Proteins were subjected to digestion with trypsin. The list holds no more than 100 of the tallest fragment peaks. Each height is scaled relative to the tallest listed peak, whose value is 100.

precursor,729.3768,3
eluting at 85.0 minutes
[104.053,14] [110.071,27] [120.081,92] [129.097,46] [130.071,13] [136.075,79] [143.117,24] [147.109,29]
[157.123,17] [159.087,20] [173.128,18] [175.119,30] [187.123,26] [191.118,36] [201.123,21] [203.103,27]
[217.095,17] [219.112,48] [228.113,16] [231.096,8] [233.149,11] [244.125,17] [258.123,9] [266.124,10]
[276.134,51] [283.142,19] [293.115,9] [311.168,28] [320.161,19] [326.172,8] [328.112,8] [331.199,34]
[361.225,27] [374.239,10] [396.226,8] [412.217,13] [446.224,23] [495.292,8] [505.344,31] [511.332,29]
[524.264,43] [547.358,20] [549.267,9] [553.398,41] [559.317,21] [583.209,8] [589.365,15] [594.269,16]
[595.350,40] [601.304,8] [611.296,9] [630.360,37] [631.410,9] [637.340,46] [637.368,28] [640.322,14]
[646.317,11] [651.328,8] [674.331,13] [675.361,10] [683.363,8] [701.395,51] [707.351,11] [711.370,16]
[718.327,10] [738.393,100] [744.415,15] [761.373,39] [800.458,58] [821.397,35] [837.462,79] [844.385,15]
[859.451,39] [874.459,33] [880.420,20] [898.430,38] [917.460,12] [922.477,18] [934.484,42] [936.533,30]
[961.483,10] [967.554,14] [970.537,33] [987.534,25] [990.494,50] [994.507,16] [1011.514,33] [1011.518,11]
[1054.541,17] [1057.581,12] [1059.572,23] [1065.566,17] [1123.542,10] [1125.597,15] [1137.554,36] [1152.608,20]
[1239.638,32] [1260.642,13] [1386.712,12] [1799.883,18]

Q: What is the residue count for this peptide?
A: Residue count: 19.

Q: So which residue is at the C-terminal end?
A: Residue: arginine (R).

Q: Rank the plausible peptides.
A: AFGIPVNTFSSEVVTLWYR
Reliability: 90%

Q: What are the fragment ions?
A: y1 at 175.119 | y3 at 524.264 | y4 at 637.340 | y5 at 738.393 | y6 at 837.462 | y7 at 936.533 | y8 at 1065.566 | y9 at 1152.608 | y10 at 1239.638 | y11 at 1386.712 | b2 at 219.112 | b3 at 276.134 | b3-H2O at 258.123 | a2 at 191.118 | int. PVNT at 412.217 | int. PVNTFS at 646.317 | imm(F) at 120.081 | imm(Y) at 136.075
Probably mixed in: QPGSTLAAGDILAILSLDDPSK, charge 3, m/z 728.06; its peaks: b3 at 283.142 | y3 at 331.199 | y4 at 446.224 | y6 at 674.331 | b10 at 898.430 | y9 at 987.534 | b11 at 1011.514